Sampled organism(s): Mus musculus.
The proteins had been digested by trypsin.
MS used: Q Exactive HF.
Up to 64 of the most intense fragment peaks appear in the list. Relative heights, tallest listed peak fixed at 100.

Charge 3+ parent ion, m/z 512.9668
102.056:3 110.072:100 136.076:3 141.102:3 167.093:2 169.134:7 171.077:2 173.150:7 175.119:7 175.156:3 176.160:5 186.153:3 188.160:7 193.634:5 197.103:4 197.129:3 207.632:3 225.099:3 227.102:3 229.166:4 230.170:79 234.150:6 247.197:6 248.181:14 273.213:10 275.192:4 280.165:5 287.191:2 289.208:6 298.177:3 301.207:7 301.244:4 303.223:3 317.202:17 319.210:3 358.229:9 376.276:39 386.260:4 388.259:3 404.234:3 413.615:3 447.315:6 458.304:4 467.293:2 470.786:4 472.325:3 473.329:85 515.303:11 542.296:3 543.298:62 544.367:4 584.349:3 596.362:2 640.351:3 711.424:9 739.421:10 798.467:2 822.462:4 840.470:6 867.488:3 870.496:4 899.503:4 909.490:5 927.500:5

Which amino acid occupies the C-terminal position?
Residue: lysine (K).

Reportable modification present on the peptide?
Yes, it is modified: a TMT 6/10/11-plex tag on the N-terminus and a TMT 6/10/11-plex tag on K10.

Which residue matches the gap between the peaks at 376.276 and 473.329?
The peaks are 97.053 apart, matching proline (P) with residue mass 97.053.

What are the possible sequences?
(tmt)-SPEPVTSHPK(tmt)
Confidence: 99%
Alternatives: none

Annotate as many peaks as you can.
Imm-E = 102.056; Imm-H = 110.072; internal-PV-CO = 169.134; internal-SH-CO = 197.103; internal-PV = 197.129; internal-SH = 225.099; internal-PE = 227.102; intact tag = 230.170; internal-PVT-H2O = 280.165; a1 = 289.208; internal-PVT = 298.177; b1 = 317.202; y1 = 376.276; a2 = 386.260; y2 = 473.329; a3 = 515.303; b3 = 543.298; b4 = 640.351; a5 = 711.424; b5 = 739.421; y5 = 798.467; b6-H2O = 822.462; b6 = 840.470; a7 = 899.503; b7-H2O = 909.490; b7 = 927.500

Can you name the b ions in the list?
b1, b3, b4, b5, b6 and b7.

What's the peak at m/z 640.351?
That's b4 at m/z 640.351, in other words the first 4 residues (SPEP), charge 1+.